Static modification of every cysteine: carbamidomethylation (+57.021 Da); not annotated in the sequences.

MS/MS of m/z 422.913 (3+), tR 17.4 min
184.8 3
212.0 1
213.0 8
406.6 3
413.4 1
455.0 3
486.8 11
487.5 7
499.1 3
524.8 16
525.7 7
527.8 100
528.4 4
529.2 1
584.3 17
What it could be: {"VLGPKGLM[+15.9949]PNPK": "probable, 90%"}
Chemical formula: C57H99N15O15S
Share of listed intensity explained: 67%
Cleavages seen: 1 of 11
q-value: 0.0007
Taxon: Trichococcus patagoniensis
Neutral mass: 1265.717 Da
Order taken from the database: V1-L2, G3-K12
Assignments: {"213.0": "b2", "527.8": "y10²⁺", "584.3": "y11²⁺ or y5-H2O"}

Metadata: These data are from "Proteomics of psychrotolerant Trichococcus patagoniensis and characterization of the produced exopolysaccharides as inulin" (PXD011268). This sample is of Trichococcus patagoniensis origin. Sample details: strain: DSM 18806T; material: cells; treatment: growth at 0 °C; extract: French press lysate, in-gel tryptic digest; fraction: gel slice d. enzyme=trypsin. Tandem mass spectra were obtained on LTQ Orbitrap by means of CID fragmentation. Fragments were measured at unit resolution, so match them within 0.5 m/z.